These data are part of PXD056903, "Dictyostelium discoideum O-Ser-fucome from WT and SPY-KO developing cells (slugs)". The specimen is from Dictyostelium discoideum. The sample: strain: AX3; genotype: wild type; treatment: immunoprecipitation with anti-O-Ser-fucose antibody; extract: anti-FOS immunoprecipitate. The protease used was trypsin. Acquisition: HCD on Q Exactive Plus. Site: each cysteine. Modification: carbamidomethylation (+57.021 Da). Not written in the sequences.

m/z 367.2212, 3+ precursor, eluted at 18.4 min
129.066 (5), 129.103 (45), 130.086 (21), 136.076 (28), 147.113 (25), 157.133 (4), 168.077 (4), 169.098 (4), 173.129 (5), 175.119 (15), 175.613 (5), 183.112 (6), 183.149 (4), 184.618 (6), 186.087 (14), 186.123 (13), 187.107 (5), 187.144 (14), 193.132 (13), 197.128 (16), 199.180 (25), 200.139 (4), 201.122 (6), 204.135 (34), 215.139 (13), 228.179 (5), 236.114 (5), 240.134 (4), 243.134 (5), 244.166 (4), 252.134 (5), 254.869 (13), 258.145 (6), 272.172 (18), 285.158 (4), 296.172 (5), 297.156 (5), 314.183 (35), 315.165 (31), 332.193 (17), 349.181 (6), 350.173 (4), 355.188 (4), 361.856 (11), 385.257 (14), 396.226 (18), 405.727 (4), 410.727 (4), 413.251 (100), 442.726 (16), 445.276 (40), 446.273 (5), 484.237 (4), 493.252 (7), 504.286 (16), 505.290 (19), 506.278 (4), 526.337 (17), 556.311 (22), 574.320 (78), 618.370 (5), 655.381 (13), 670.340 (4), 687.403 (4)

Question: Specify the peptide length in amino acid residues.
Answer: Peptide length = 10 residues.

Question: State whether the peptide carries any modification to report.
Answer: No, none.

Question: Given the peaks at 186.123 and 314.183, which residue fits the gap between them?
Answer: A gap of 128.060 fits glutamine (Q), residue mass 128.059.

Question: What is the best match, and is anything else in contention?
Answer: KGQVLEIQGK
Confidence: confident

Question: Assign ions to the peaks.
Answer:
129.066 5 ?
129.103 45 y1-H2O
130.086 21 y1-NH3
136.076 28 ?
147.113 25 y1
157.133 4 ?
168.077 4 ?
169.098 4 b2-NH3
173.129 5 ?
175.119 15 ?
175.613 5 ?
183.112 6 ?
183.149 4 ?
184.618 6 ?
186.087 14 int GQ
186.123 13 b2
187.107 5 y2-NH3
187.144 14 ?
193.132 13 ?
197.128 16 ?
199.180 25 ?
200.139 4 ?
201.122 6 ?
204.135 34 y2
215.139 13 int LE-CO
228.179 5 ?
236.114 5 ?
240.134 4 ?
243.134 5 int LE
244.166 4 ?
252.134 5 ?
254.869 13 ?
258.145 6 ?
272.172 18 ?
285.158 4 int GQV
296.172 5 b3-H2O
297.156 5 b3-NH3
314.183 35 b3
315.165 31 y3-NH3
332.193 17 y3
349.181 6 ?
350.173 4 ?
355.188 4 ?
361.856 11 ?
385.257 14 a4
396.226 18 b4-NH3
405.727 4 ?
410.727 4 ?
413.251 100 b4
442.726 16 ?
445.276 40 y4
446.273 5 ?
484.237 4 ?
493.252 7 ?
504.286 16 ?
505.290 19 ?
506.278 4 ?
526.337 17 b5
556.311 22 y5-H2O
574.320 78 y5
618.370 5 ?
655.381 13 b6
670.340 4 ?
687.403 4 y6

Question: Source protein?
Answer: V-type proton ATPase subunit B (vatB, Q76NU1), residues 59 to 68.

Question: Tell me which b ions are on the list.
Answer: b2, b3, b4, b5 and b6.

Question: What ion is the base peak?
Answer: m/z 413.251: b4, the first 4 residues (KGQV), charge 1+.

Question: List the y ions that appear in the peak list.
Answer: y1, y2, y3, y4, y5 and y6.